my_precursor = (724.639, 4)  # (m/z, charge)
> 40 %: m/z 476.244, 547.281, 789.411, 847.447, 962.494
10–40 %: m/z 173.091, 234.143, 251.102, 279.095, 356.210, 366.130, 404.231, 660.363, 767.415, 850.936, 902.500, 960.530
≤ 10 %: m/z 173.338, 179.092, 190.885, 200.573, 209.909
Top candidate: VGATAAVYSAAILEYLTAEVLELAGNASK (90%)
Modifications: none | Molecular formula: C130H211N31O43 | Matched intensity: 58% | Observed mass: 2894.527 Da | Stretches of unproven order: V1-A11, I12-V20, G25-A27, S28-K29
Peak labels:
- 173.091: internal-AT
- 234.143: y2+
- 251.102: internal-YS
- 476.244: y5+
- 547.281: y6+
- 660.363: y7+
- 789.411: y8+
- 902.500: y9+
- 962.494: b11+

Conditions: The sample is from Homo sapiens. Sample details: strain: HCT116; material: cells; treatment: doxorubicin and biotin; dose: doxorubicin 1 µM; biotin 50 µM; time: 24 h; medium: McCoy's 5A with dialyzed FBS; extract: streptavidin enrichment of biotinylated proteins. Protease for the digest: trypsin. MS instrument: Q Exactive. These are deconvoluted peaks, so an ion of higher charge, the precursor included, can appear at its 1+ m/z.